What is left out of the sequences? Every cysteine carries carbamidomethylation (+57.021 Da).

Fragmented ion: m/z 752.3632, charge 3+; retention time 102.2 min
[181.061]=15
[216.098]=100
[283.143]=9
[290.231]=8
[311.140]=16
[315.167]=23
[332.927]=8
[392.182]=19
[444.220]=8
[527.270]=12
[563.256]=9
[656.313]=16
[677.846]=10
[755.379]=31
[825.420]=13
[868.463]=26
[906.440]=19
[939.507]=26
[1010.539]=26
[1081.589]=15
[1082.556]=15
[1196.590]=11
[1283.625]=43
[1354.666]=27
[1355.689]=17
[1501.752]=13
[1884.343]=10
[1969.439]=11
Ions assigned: 527.270 = y4, 656.313 = y5, 755.379 = y6, 868.463 = y7, 939.507 = y8, 1010.539 = y9, 1081.589 = y10, 1196.590 = y11, 1283.625 = y12, 1354.666 = y13, 677.846 = y13^2+, 1501.752 = y14, 906.440 = y16^2+, 216.098 = b2, 315.167 = b3, 283.143 = internal-YF-28, 311.140 = internal-YF, 392.182 = internal-VEY
First choice: SQVEYFFASDAAAIVEHTNR
Confidence in the match: 99%
Modified residues: none
Theoretical neutral mass: 2254.0655 Da
Error: +1.0 ppm
Explained intensity: 80%
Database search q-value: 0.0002
Species: Ramazzottius varieornatus

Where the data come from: The study covers Ramazzottius varieornatus and Hypsibius exemplaris. Conditions of this sample: material: storage cells; treatment: starved 48 h. Cleavage enzyme: trypsin. Instrument and fragmentation method: Orbitrap Exploris 480, HCD.